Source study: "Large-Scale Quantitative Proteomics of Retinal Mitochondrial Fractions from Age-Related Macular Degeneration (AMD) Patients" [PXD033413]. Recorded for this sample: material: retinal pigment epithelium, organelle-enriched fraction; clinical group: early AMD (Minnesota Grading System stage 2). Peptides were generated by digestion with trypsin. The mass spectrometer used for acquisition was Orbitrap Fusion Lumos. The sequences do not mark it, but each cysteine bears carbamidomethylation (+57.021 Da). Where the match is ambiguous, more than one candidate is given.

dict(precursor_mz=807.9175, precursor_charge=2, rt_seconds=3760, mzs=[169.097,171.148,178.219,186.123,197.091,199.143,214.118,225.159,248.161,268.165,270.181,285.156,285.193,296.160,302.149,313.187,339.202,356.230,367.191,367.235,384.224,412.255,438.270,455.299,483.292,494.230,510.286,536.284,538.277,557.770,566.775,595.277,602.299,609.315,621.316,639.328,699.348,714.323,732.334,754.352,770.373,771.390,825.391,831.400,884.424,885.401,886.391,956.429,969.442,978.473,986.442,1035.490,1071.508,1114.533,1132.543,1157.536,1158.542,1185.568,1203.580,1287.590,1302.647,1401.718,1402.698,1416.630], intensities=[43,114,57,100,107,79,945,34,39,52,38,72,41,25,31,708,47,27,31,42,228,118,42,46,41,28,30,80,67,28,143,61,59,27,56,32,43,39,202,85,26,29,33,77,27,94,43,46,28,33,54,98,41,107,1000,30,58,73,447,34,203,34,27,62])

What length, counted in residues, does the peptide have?
Length: 15 residues.

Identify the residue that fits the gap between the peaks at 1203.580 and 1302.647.
The residue mass of valine (V) is 99.068, which matches the gap of 99.067.

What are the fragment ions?
169.097 [internal AP], 171.148 [internal VV-CO], 186.123 [a2], 197.091 [b2-NH3], 199.143 [internal VV], 214.118 [b2], 248.161 [y2], 268.165 [internal VAP], 270.181 [internal VVA], 285.193 [a3], 296.160 [b3-NH3], 302.149 [internal PGF], 313.187 [b3], 367.235 [internal VVAP], 384.224 [internal NVVA], 412.255 [b4], 455.299 [a5], 483.292 [b5], 494.230 [y4], 538.277 [internal PGFVH], 557.770 [y10-H2O^2], 566.775 [y10^2], 595.277 [y5], 602.299 [y11^2], 639.328 [internal PGFVHT], 714.323 [y6-H2O], 732.334 [y6], 831.400 [y7], 978.473 [y8], 1035.490 [y9], 1114.533 [y10-H2O], 1132.543 [y10], 1185.568 [y11-H2O], 1203.580 [y11], 1302.647 [y12], 1401.718 [y13]

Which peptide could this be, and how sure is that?
VNVVAPGFVHTDMTK
Certainty: very strong
Other possibilities: nothing close

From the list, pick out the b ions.
b2, b3, b4 and b5.

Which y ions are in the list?
y2, y4, y5, y6, y7, y8, y9, y10, y11, y12 and y13.

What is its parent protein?
3-oxoacyl-[acyl-carrier-protein] reductase (CBR4, Q8N4T8), residues 173 to 187.

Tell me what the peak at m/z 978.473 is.
It is y8 at m/z 978.473: the last 8 residues (FVHTDMTK), charge 1+.